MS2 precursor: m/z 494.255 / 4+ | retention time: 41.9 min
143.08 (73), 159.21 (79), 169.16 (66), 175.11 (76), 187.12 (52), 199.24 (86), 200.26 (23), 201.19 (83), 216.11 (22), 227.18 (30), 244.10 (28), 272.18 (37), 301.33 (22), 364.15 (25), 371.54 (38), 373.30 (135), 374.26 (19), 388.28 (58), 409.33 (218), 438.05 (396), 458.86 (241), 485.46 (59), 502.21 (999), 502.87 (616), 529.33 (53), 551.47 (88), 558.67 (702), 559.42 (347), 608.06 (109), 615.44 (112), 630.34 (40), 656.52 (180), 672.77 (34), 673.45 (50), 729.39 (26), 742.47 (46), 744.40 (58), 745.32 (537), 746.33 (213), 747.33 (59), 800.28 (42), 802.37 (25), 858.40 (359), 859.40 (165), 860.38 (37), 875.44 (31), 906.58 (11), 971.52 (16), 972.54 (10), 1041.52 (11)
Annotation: 175.11 y1 +R, 388.28 y3 +GR, 746.33 y6 +NED, 409.33 y7++ +A, 458.86 y8++ +V, 502.21 y9++ +S, 558.67 y10++ +I, 615.44 y11++ +I, 672.77 y12++ +D, 529.33 b5, 630.34 b6 +T, 745.32 b7 +D, 373.30 b7++, 858.40 b8 +I, 971.52 b9 +I, 729.39 y6-NH3, 800.28 y7-NH3, 1041.52 b10-NH3, 747.33 y6 M+1, 859.40 b8 M+1, 972.54 b9 M+1
First choice: DGRVTTDIISVANEDGRR
Match confidence: 99%
Molecular formula: C79H136N28O31; Calculated monoisotopic mass: 1972.9926 Da; Bond coverage: 10 of 17; Source protein: Teneurin-4 (Tenm4, Q3UHK6); Residues: 2578-2595; Protein's organism: Mus musculus; Residues whose order the peaks leave open: D1-T5, N13-D15, G16-R17

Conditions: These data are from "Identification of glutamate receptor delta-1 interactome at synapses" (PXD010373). Sample organism: Mus musculus. Conditions of this sample: strain: Swiss; material: brain synaptic membrane fraction; time: postnatal day 15; extract: immunoprecipitation, on-bead tryptic digest. Protease for the digest: trypsin. Instrument: Orbitrap Fusion Lumos; fragmentation: HCD. MS2 resolution: low (0.5 m/z tolerance).